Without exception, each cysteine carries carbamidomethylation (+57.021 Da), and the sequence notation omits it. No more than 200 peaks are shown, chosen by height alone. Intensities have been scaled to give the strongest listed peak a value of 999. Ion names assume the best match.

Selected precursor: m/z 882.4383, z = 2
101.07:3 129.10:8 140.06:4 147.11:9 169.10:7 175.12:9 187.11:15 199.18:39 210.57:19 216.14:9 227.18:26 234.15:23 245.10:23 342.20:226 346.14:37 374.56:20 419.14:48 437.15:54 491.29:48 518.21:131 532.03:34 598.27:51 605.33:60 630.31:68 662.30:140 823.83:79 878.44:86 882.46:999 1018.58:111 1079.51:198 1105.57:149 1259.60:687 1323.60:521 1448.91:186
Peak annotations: y1 = 147.11; y2 = 234.15; y5 = 491.29; y6 = 605.33; y8 = 878.44; y10 = 1079.51; y12 = 1323.60; y12++ = 662.30; b2 = 227.18; b3 = 342.20; y1-H2O = 129.10; y2-H2O = 216.14; y12-CH4SO = 1259.60; y12-CH4SO++ = 630.31; a2 = 199.18; int(PM[Oxidation]) = 245.10
Top hit: LIDVPM[Oxidation]SNCINSGISK [very strong, 99%]
Monoisotopic mass: 1762.8594 Da | Mass error: +1.5 ppm | Matched intensity: 53% | Bond coverage: 9 of 15 | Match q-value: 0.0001 | Organism: Chlamydomonas reinhardtii | Neutral mass: 1762.862 Da | Order not fixed by the main ion series: P5-M6, S7-N8, C9-I10, S12-I14

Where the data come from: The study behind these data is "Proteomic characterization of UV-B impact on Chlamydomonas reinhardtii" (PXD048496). The sample comes from Chlamydomonas reinhardtii. Sample conditions: material: cells, membrane-enriched pellet; treatment: UV-B; time: 16 h; medium: High Salt Medium. Peptides were produced with trypsin as the protease. MS used: Q Exactive HF.